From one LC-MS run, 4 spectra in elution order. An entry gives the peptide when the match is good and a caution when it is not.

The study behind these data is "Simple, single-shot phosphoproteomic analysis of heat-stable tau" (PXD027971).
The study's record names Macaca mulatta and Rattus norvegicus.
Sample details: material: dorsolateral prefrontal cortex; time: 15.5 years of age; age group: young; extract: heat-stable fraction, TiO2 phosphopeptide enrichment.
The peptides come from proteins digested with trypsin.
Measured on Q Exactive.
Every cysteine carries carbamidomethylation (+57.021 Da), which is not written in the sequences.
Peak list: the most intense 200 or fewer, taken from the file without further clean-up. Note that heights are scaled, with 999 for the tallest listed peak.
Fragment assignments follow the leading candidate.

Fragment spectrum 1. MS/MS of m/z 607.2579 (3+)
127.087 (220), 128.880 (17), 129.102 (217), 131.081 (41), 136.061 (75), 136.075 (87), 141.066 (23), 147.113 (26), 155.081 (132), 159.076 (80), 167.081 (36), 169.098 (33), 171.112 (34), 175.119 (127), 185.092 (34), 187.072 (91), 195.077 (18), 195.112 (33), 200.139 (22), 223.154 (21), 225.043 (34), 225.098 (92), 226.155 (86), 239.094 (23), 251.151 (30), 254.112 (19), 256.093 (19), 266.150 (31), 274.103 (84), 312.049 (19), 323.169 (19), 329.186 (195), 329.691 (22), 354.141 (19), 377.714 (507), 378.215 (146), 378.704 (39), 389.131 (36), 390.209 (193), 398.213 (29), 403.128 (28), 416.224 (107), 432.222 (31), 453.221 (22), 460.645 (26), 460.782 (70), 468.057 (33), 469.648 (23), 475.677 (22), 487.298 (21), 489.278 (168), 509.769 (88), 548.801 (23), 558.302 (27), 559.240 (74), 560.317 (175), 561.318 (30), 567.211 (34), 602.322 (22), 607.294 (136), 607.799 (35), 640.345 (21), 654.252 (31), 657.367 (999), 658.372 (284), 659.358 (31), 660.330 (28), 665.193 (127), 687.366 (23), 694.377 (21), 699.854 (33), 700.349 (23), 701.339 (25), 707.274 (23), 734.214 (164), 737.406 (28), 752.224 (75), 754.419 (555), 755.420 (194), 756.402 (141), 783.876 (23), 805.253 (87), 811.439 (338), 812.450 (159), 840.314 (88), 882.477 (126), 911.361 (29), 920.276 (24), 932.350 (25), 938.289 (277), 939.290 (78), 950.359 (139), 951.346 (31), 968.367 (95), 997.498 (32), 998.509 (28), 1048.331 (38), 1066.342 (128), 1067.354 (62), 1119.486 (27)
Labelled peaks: 127.087 = internal GP-CO; 131.081 = internal TG-CO; 141.066 = internal TG-H2O; 155.081 = internal GP; 159.076 = internal TG; 169.098 = internal PA; 171.112 = internal AV; 175.119 = y1; 187.072 = internal AD; 195.112 = internal PP; 225.098 = b2; 256.093 = internal TGD-H2O; 266.150 = internal PPA; 274.103 = internal TGD; 323.169 = internal AGPP; 329.186 = y7^2+; 329.691 = y7^2+ iso1; 377.714 = y8^2+; 378.215 = y8^2+ iso1; 389.131 = internal DSAD; 390.209 = y4; 403.128 = b8-H2O^2+; 460.645 = b9-H2O^2+; 469.648 = b9^2+; 489.278 = y5; 560.317 = y6; 561.318 = y6 iso1; 567.211 = b6-H3PO4; 640.345 = y7-NH3; 654.252 = b7-H3PO4; 657.367 = y7; 658.372 = y7 iso1; 665.193 = b6; 734.214 = b7-H2O; 752.224 = b7; 754.419 = y8; 755.420 = y8 iso1; 805.253 = b8-H2O; 811.439 = y9; 840.314 = b9-H3PO4; 882.477 = y10; 920.276 = b9-H2O; 938.289 = b9; 939.290 = b9 iso1; 968.367 = b11-H3PO4; 997.498 = y11; 998.509 = y11 iso1; 1048.331 = b11-H2O; 1066.342 = b11; 1067.354 = b11 iso1
Assignment: HSS(+79.97)TGDSADAGPPAVGSAR
Confidence in the match: 60%
Other candidates: HSST(+79.97)GDSADAGPPAVGSAR - 30%
Measured neutral mass: 1818.752 Da

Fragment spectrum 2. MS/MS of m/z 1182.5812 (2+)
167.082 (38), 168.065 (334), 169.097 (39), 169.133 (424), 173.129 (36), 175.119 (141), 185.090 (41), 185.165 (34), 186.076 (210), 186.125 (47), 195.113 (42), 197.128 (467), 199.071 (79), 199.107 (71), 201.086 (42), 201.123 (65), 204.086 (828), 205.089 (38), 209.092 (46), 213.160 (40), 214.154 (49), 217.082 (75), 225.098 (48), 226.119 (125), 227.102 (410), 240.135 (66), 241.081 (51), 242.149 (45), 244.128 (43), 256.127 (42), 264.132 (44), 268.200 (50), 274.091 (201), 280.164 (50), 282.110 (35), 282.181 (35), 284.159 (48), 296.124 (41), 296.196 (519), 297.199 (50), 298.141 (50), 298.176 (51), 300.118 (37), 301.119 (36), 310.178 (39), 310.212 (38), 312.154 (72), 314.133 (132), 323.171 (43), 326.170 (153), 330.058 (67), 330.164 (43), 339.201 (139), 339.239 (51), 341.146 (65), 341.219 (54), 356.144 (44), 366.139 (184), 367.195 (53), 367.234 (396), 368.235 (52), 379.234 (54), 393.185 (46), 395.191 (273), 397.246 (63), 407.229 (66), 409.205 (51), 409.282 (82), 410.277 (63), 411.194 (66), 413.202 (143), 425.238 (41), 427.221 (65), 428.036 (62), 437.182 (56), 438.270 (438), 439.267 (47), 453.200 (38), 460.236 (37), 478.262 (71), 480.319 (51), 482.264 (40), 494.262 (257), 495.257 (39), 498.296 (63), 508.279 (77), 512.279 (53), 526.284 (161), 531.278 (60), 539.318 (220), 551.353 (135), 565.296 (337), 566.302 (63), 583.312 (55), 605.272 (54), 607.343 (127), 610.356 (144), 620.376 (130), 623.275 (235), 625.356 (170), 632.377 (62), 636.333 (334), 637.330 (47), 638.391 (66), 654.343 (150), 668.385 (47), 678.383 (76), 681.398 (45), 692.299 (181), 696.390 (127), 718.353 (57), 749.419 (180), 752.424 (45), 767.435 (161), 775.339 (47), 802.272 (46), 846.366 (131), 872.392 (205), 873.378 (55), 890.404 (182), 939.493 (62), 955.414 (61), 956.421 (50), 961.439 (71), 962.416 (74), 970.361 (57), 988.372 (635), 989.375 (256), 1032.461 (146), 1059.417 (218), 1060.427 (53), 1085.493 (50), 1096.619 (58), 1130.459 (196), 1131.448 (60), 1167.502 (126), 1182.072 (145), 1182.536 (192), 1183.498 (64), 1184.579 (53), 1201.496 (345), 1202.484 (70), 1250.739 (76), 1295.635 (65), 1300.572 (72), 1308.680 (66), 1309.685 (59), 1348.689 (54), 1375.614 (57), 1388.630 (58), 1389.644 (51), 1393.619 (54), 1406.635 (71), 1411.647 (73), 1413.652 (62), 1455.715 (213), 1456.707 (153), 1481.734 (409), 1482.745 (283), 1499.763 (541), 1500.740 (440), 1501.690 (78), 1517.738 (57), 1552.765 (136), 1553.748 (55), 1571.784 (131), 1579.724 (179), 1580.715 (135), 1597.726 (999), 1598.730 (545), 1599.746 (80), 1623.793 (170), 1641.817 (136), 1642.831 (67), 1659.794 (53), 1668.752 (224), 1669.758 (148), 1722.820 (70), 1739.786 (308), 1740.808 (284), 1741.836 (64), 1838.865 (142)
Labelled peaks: 169.097 = y2-H2O; 173.129 = a2; 201.123 = b2; 240.135 = internal AAP; 242.149 = internal VAA; 256.127 = y3-H2O; 280.164 = internal PSL-H2O; 296.124 = internal SEP-H2O; 296.196 = internal PVV; 297.199 = internal PVV iso1; 298.176 = internal PSL; 312.154 = b3-H2O; 314.133 = internal SEP; 326.170 = internal EPV; 330.164 = b3; 339.201 = internal VAAP; 341.219 = internal VVAA; 367.234 = internal PVVA; 368.235 = internal PVVA iso1; 393.185 = y4-H2O; 397.246 = internal PSLV; 409.205 = b4-H2O; 411.194 = y4; 413.202 = internal SEPV; 425.238 = internal EPVV; 427.221 = b4; 438.270 = internal PVVAA; 508.279 = b5-H2O; 526.284 = b5; 539.318 = internal PSLVAA; 605.272 = y6-H2O; 607.343 = b6-H2O; 623.275 = y6; 625.356 = b6; 678.383 = b7-H2O; 692.299 = y7-H3PO4; 696.390 = b7; 749.419 = b8-H2O; 767.435 = b8; 890.404 = y9-H3PO4; 961.439 = y10-H3PO4; 970.361 = y9-H2O; 988.372 = y9; 989.375 = y9 iso1; 1032.461 = y11-H3PO4; 1059.417 = y10; 1060.427 = y10 iso1; 1130.459 = y11; 1201.496 = y12; 1300.572 = y13; 1413.652 = y14; 1499.763 = y16-H3PO4; 1579.724 = y16-H2O; 1580.715 = y16-H2O iso1; 1597.726 = y16; 1598.730 = y16 iso1; 1599.746 = y16 iso2; 1641.817 = y18-H3PO4; 1642.831 = y18-H3PO4 iso1; 1668.752 = y17; 1669.758 = y17 iso1; 1739.786 = y18; 1838.865 = y19
Assignment: LSEPVVAAPSLVAAAPTS(+79.97)PDHSPA
Confidence in the match: 98%
Modifications: phosphorylation on S18; Calculated mass: 2363.1410 Da; Precursor error: +2.9 ppm; From protein: CACN subunit beta associated regulatory protein (CBARP, A0A1D5QX20); Measured neutral mass: 2363.148 Da; Order not fixed by the main ion series: L1-S2, P9-S10, P16-S18, P19-D20, H21-A24

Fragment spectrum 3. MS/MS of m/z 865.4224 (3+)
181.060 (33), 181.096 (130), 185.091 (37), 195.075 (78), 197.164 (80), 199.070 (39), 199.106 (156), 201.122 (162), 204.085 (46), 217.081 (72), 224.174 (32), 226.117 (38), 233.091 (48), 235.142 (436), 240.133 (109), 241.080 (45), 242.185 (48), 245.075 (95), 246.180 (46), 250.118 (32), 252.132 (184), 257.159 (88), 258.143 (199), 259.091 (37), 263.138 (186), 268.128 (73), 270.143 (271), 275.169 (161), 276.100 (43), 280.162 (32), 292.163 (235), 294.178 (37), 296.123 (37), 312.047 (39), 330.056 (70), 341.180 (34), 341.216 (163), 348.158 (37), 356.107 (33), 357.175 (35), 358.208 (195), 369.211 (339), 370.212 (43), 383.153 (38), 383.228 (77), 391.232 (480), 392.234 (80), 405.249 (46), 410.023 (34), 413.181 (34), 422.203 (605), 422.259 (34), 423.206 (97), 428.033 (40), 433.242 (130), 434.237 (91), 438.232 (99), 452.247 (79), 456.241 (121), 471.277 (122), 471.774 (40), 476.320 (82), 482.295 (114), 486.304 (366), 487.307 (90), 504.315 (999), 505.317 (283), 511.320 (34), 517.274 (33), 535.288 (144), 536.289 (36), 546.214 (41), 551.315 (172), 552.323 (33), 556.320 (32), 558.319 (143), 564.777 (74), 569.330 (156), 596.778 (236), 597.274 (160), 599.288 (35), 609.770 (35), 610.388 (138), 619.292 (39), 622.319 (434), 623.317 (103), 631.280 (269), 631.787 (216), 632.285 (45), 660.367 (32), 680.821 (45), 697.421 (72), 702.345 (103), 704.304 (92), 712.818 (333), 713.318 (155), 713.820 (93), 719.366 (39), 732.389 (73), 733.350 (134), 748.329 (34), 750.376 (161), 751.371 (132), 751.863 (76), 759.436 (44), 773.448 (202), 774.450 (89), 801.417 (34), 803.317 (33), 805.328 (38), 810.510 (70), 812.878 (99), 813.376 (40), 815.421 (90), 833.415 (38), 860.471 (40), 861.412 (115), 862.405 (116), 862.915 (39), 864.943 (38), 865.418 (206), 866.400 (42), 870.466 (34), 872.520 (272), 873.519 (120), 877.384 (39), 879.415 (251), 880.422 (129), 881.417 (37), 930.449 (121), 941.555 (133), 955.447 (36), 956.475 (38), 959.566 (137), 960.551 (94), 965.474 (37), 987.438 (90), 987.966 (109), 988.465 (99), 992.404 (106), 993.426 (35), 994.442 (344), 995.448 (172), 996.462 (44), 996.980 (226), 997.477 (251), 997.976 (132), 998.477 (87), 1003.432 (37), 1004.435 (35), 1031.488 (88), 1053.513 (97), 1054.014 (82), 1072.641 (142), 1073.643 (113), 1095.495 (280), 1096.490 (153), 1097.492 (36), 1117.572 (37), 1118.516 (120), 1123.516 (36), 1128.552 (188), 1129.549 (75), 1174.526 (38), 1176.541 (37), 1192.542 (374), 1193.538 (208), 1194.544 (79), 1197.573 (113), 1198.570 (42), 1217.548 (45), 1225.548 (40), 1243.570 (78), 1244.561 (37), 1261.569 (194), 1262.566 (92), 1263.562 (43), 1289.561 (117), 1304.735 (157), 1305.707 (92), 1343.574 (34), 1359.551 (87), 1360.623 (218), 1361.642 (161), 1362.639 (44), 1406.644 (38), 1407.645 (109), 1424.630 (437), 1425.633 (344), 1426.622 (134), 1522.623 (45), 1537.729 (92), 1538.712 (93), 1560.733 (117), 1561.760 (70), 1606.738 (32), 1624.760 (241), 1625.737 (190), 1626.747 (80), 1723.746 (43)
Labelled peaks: 181.096 = internal PT-H2O; 199.070 = internal TD-H2O; 199.106 = internal PT; 201.122 = internal SL; 217.081 = internal TD; 235.142 = a2; 242.185 = internal KL; 245.075 = internal DE; 252.132 = internal PTA-H2O; 257.159 = y2-H2O; 258.143 = y2-NH3; 263.138 = b2; 270.143 = internal PTA; 275.169 = y2; 276.100 = internal M(+15.99)Q; 292.163 = internal YK; 348.158 = internal SIM(+15.99); 358.208 = y3-CH4SO; 369.211 = internal PTAV; 370.212 = internal PTAV iso1; 383.228 = internal LPTA; 391.232 = b3; 392.234 = b3 iso1; 405.249 = internal YKL; 422.203 = y3; 423.206 = y3 iso1; 456.241 = internal PTAVS; 471.277 = b9-H2O^2+; 476.320 = a4; 486.304 = b4-H2O; 487.307 = b4-H2O iso1; 504.315 = b4; 505.317 = b4 iso1; 517.274 = y4-H2O; 535.288 = y4; 536.289 = y4 iso1; 558.319 = y5-CH4SO; 564.777 = y10-CH4SO^2+; 569.330 = internal PTAVSL; 596.778 = y10^2+; 597.274 = y10^2+ iso1; 622.319 = y5; 623.317 = y5 iso1; 631.280 = y11-H3PO4^2+; 631.787 = y11-H3PO4^2+ iso1; 632.285 = y11-H3PO4^2+ iso2; 712.818 = y12-H3PO4^2+; 713.318 = y12-H3PO4^2+ iso1; 713.820 = y12-H3PO4^2+ iso2; 733.350 = y6-NH3; 750.376 = y6; 773.448 = b7; 774.450 = b7 iso1; 812.878 = y14-H3PO4^2+; 813.376 = y14-H3PO4^2+ iso1; 815.421 = y7-CH4SO; 861.412 = y7-H2O; 862.405 = y7-NH3; 865.418 = parent^3+; 872.520 = b8; 873.519 = b8 iso1; 879.415 = y7; 880.422 = y7 iso1; 930.449 = y8-CH4SO; 941.555 = b9-H2O; 959.566 = b9; 994.442 = y8; 995.448 = y8 iso1; 996.980 = y18-H3PO4^2+; 997.477 = y18-H3PO4^2+ iso1; 997.976 = y18-H3PO4^2+ iso2; 998.477 = y18-H3PO4^2+ iso3; 1031.488 = y9-CH4SO; 1053.513 = y19-H3PO4^2+; 1054.014 = y19-H3PO4^2+ iso1; 1072.641 = b10; 1073.643 = b10 iso1; 1095.495 = y9; 1096.490 = y9 iso1; 1097.492 = y9 iso2; 1117.572 = y20-H3PO4^2+; 1128.552 = y10-CH4SO; 1129.549 = y10-CH4SO iso1; 1174.526 = y10-H2O; 1192.542 = y10; 1193.538 = y10 iso1; 1194.544 = y10 iso2; 1261.569 = y11-H3PO4; 1262.566 = y11-H3PO4 iso1; 1263.562 = y11-H3PO4 iso2; 1304.735 = b12-H3PO4; 1359.551 = y11; 1424.630 = y12-H3PO4; 1425.633 = y12-H3PO4 iso1; 1522.623 = y12; 1537.729 = y13-H3PO4; 1624.760 = y14-H3PO4
Assignment: VYKLPTAVSLYS(+79.97)PTDEQSIM(+15.99)QK
Confidence in the match: 99%
Modifications: phosphorylation on S12 and oxidation on M20; Calculated mass: 2593.2387 Da; Precursor error: +2.6 ppm; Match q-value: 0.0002; Measured neutral mass: 2593.245 Da; Order not fixed by the main ion series: V1-Y2, P5-A7, Q21-K22

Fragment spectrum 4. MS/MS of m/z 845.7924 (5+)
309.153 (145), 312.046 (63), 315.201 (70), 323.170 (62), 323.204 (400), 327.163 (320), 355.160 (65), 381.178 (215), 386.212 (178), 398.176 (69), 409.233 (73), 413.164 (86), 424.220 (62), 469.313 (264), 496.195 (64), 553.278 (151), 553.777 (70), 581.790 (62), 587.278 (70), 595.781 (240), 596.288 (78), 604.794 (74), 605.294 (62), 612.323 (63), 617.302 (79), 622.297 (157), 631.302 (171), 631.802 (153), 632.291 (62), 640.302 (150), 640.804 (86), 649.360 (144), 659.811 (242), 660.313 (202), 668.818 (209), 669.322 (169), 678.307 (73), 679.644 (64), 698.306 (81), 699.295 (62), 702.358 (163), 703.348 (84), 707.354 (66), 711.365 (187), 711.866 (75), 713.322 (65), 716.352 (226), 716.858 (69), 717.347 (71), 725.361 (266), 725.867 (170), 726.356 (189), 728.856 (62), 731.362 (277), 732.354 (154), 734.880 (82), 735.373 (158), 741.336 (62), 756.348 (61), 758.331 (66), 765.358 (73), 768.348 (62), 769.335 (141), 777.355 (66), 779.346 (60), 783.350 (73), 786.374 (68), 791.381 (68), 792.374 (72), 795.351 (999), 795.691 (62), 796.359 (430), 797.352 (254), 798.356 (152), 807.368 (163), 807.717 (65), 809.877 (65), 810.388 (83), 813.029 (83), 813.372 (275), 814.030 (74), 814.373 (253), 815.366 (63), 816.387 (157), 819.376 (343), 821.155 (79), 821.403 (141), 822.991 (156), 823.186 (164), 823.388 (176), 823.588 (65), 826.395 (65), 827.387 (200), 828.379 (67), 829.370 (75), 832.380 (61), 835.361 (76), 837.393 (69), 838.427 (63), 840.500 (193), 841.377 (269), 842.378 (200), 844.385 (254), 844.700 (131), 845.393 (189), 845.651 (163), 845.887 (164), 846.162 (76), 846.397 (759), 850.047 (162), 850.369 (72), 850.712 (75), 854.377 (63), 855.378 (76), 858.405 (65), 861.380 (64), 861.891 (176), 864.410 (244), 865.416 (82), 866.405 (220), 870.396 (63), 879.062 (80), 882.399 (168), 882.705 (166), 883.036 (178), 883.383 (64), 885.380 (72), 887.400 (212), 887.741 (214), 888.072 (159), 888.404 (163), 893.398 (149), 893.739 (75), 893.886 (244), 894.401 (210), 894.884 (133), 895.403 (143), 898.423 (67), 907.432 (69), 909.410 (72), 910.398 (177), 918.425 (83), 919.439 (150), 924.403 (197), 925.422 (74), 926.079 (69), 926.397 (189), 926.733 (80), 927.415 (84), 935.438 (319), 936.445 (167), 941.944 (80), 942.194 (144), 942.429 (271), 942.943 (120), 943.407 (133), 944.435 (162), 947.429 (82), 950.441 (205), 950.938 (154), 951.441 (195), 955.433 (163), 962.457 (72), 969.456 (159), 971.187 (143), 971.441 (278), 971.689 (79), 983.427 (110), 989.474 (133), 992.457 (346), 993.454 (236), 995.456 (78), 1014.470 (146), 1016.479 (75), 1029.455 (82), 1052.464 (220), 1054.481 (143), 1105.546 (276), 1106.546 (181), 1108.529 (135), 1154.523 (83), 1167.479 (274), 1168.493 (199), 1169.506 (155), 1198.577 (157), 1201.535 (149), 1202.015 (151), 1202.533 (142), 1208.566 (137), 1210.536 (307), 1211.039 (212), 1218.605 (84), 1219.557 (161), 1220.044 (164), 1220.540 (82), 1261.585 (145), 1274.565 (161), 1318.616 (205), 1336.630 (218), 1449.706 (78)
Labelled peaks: 323.204 = internal KPP; 327.163 = b3-H2O; 355.160 = internal QEP; 381.178 = y3; 398.176 = y7^2+; 409.233 = b8-H2O^2+; 413.164 = internal PADE; 424.220 = b4-H2O; 496.195 = y4; 595.781 = b11-H2O^2+; 596.288 = b11-H2O^2+ iso1; 604.794 = b11^2+; 605.294 = b11^2+ iso1; 631.302 = b12-H2O^2+; 631.802 = b12-H2O^2+ iso1; 640.302 = b12^2+; 640.804 = b12^2+ iso1; 649.360 = b6-H2O; 659.811 = b13-H2O^2+; 660.313 = b13-H2O^2+ iso1; 668.818 = b13^2+; 669.322 = b13^2+ iso1; 679.644 = y17^3+; 698.306 = y6; 716.352 = b14-H2O^2+; 716.858 = b14-H2O^2+ iso1; 725.361 = b14^2+; 725.867 = b14^2+ iso1; 756.348 = y19^3+; 777.355 = y7-H2O; 795.351 = y7; 796.359 = y7 iso1; 861.891 = y15-CH4SO^2+; 885.380 = y15-NH3^2+; 893.886 = y15^2+; 918.425 = y16-CH4SO^2+; 924.403 = y8; 926.079 = y23^3+; 950.441 = y16^2+; 950.938 = y16^2+ iso1; 951.441 = y16^2+ iso2; 971.441 = b18-NH3^2+; 1052.464 = y9; 1154.523 = y30^3+; 1167.479 = y10; 1168.493 = y10 iso1; 1208.566 = b11; 1261.585 = b12-H2O; 1318.616 = b13-H2O; 1336.630 = b13; 1449.706 = b14
Assignment: ESKPPKPADEEAGIIQTS(+79.97)TEHIFSEQKDQEPTTDM(+15.99)SK
Confidence in the match: 40%
Other candidates: ESKPPKPADEEAGIIQT(+79.97)STEHIFSEQKDQEPTTDM(+15.99)SK - 25%; ESKPPKPADEEAGIIQTST(+79.97)EHIFSEQKDQEPTTDM(+15.99)SK - 20%
Measured neutral mass: 4223.926 Da